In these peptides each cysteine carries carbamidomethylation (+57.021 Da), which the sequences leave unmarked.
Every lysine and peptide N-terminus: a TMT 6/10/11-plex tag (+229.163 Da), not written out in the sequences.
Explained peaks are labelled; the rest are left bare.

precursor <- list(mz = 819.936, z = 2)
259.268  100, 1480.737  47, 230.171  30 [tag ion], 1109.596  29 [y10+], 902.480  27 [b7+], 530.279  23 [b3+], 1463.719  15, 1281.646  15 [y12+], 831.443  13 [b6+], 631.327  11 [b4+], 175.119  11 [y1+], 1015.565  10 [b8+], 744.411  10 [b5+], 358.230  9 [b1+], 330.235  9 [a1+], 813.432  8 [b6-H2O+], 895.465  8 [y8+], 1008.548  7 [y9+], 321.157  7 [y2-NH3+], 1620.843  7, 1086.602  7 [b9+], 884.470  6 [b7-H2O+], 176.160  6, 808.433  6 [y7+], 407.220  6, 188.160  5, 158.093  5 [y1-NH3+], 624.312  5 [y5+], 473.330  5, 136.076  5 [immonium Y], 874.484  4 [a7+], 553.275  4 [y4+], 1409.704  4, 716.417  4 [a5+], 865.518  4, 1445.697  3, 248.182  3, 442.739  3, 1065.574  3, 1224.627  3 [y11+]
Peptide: QGDTLSAIASQYR 99%
Modifications: only the fixed ones
Calculated monoisotopic mass: 1637.8576 Da
Neutral mass: 1637.857 Da
Order taken from the database: S10-Y12

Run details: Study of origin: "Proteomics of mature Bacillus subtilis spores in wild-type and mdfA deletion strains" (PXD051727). Sample origin: Bacillus subtilis PY79. Experimental condition: strain: PY79; material: mature spores; extract: high pH reversed-phase peptide fraction; fraction: 4. Peptides were generated by digestion with trypsin. Spectra from Orbitrap Fusion.